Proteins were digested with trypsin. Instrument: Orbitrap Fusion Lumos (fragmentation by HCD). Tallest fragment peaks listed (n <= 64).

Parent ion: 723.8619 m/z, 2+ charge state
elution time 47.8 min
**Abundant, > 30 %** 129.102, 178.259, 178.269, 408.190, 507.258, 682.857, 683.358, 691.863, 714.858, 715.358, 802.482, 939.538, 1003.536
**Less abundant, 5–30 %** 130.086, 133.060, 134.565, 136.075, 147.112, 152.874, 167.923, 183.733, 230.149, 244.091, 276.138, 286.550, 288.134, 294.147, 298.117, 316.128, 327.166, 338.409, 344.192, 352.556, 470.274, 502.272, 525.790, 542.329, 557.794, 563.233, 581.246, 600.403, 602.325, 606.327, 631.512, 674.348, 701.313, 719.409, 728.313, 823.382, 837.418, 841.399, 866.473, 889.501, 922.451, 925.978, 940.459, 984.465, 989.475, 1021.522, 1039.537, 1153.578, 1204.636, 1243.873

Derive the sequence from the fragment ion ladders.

The precursor is at m/z 723.8619, its charge is 2+, and its neutral mass is 1445.709 Da.

Reading the y ions from the C-terminus, with water plus a proton (19.018) as the start:
y1 147.112: +128.094 = K
y2 294.147: +147.035 = M(+15.99)
y3 408.190: +114.043 = N
y4 507.258: +99.068 = V
y5 606.327: +99.069 = V
y6 719.409: +113.082 = L/I
y7 866.473: +147.064 = F
y8 1003.536: +137.063 = H
Mass difference, last y ion to MH+: 443.18 = an open gap

Take a proton (1.007) as the start and read the b series from the N-terminus:
b2 316.128: +315.121 = a gap (could be E + W, in either order)
b4 581.246: +265.118 = a gap (could be H + Q, in either order)
b5 728.313: +147.067 = F
b6 841.399: +113.086 = L/I
b7 940.459: +99.060 = V
b8 1039.537: +99.078 = V
b9 1153.578: +114.041 = N
How far from the last b ion to MH+ minus water? 275.13 = a gap (could be F + Q, or K + M(+15.99), in either order)

Across the two ladders, b 316.128 to the complement of y 1003.536: 128.06 = Q

What the steps support is [gap 315.121]QHFLVVNM[Oxidation]K; they leave the rest open. L = Leu or Ile.

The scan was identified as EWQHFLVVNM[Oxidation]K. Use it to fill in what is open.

EW weighs 315.122, for the gap of 315.121.
Total: 1445.713 Da calculated, 1445.709 Da from the precursor.

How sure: confident, 99%
Peak assignments: 147.112: y1 | 294.147: y2 | 408.190: y3 | 507.258: y4 | 606.327: y5 | 719.409: y6 | 866.473: y7 | 1003.536: y8 | 502.272: y8^2+ | 316.128: b2 | 581.246: b4 | 728.313: b5 | 841.399: b6 | 940.459: b7 | 1039.537: b8 | 1153.578: b9 | 129.102: y1-18 | 130.086: y1-17 | 230.149: y2-64 | 276.138: y2-18 | 344.192: y3-64 | 542.329: y5-64 | 802.482: y7-64 | 939.538: y8-64 | 470.274: y8-64^2+ | 298.117: b2-18 | 563.233: b4-18 | 823.382: b6-18 | 922.451: b7-18 | 1021.522: b8-18 | 288.134: a2 | 691.863: parent-64^2+ | 714.858: parent-18^2+ | 715.358: parent-18^2+ iso1